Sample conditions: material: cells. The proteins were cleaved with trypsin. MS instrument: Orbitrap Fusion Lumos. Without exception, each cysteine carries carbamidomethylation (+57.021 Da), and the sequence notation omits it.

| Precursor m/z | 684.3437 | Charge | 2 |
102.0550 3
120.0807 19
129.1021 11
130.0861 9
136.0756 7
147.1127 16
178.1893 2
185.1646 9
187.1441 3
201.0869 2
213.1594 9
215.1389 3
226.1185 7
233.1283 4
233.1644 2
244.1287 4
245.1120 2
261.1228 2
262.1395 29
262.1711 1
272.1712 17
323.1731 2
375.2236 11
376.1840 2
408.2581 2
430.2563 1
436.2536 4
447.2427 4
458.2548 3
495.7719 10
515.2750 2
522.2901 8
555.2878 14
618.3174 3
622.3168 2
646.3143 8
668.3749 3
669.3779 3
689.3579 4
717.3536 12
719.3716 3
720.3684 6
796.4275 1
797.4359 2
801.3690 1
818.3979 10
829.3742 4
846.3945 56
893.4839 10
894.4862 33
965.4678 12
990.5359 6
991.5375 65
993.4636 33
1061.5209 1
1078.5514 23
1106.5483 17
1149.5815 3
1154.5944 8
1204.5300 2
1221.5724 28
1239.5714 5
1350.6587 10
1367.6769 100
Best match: RMGIGMAEFLDK
Assignment confidence: 0.99
Other possibilities: none
PTMs: none; Elemental formula: C59H98N16O17S2; Calculated mass: 1366.6737 Da; Matched intensity: 62%; Observed mass: 1366.673 Da; Residues whose order the peaks leave open: R1-I4
Peak labels: 147.11 (y1); 262.14 (y2); 375.22 (y3); 522.29 (y4); 458.25 (b4); 515.28 (b5); 646.31 (b6); 717.35 (b7); 846.39 (b8); 993.46 (b9); 1106.55 (b10); 1221.57 (b11); 129.10 (y1-H2O); 130.09 (y1-NH3); 244.13 (y2-H2O); 245.11 (y2-NH3); 829.37 (b8-NH3); 430.26 (a4); 618.32 (a6); 689.36 (a7); 818.40 (a8); 965.47 (a9); 1078.55 (a10); 1367.68 (parent); 376.18 (internal FLD); 102.06 (imm E); 120.08 (imm F)